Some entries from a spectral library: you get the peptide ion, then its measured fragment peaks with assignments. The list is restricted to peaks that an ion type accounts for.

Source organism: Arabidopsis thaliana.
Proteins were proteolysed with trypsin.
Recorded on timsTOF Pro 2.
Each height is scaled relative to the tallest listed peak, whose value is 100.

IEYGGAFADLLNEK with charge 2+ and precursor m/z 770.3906
349.149	27	int. YGGA
390.195	44	y3
503.289	27	y4
591.278	23	b6
616.361	22	y5
640.307	17	y12-H2O^2
649.312	38	y12^2
731.390	16	y6
802.423	100	y7
949.500	91	y8
1020.523	23	y9
1117.553	34	y11-NH3
1134.574	33	y11
1297.646	26	y12
Assignment confidence: confident, 99%

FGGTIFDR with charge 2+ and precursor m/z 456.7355
345.159	14	b4-H2O
376.186	15	int. IFD
437.217	25	y3
447.728	4	prec-H2O^2
476.256	13	b5
550.298	27	y4
633.341	29	y5-H2O
651.339	47	y5
708.366	44	y6
747.391	13	y7-H2O
765.392	100	y7
Assignment confidence: confident, 99%